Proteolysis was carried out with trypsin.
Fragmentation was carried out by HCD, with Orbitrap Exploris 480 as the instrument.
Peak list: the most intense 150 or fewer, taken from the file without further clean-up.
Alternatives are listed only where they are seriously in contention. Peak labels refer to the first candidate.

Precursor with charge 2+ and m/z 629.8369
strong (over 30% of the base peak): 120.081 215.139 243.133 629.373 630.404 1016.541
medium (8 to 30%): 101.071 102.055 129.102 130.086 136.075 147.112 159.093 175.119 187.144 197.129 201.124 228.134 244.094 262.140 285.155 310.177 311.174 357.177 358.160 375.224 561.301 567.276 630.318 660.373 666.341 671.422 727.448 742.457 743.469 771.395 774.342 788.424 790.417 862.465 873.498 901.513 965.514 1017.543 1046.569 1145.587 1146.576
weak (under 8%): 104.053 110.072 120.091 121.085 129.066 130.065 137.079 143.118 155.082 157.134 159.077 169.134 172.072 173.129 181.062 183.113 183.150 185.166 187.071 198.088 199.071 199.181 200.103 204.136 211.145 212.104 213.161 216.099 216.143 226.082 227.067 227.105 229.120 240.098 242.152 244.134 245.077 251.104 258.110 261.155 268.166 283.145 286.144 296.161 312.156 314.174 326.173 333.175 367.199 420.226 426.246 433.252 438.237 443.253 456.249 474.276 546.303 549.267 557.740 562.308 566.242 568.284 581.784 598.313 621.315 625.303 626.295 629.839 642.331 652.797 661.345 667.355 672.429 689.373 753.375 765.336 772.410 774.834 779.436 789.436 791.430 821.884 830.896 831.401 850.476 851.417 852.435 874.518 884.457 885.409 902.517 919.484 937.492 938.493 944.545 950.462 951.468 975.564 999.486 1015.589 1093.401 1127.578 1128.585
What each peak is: y1 (147.112), y2 (262.140), y3 (375.224), y4 (561.301), y5 (660.373), y6 (788.424), y7 (901.513), y8 (1016.541), y9 (1145.587), b2 (243.133), b3 (358.160), b7 (884.457), y1-H2O (129.102), y1-NH3 (130.086), y6-NH3 (771.395), y9-H2O (1127.578), a2 (215.139), prec²⁺ (629.839), int(DLQ) (357.177), immonium Q (101.071), immonium E (102.055), immonium W (159.093), a2 iso1 (216.143), b2 iso1 (244.134), y4 iso1 (562.308), y7 iso1 (902.517), y8 iso1 (1017.543), y9-H2O iso1 (1128.585)
Best hit: LEDLQVWLDK
Chance of being right: 0.99
Chemical formula: C58H91N13O18
Intensity explained: 36%
Cleavages seen: 9 of 9
Precursor neutral mass: 1257.659 Da
Order taken from the database: none
Probably mixed in: GGPNGELPEVFTNTPMVK [z=3] - b3 (212.104), y4 (474.276), y7 (790.417), b10 (950.462)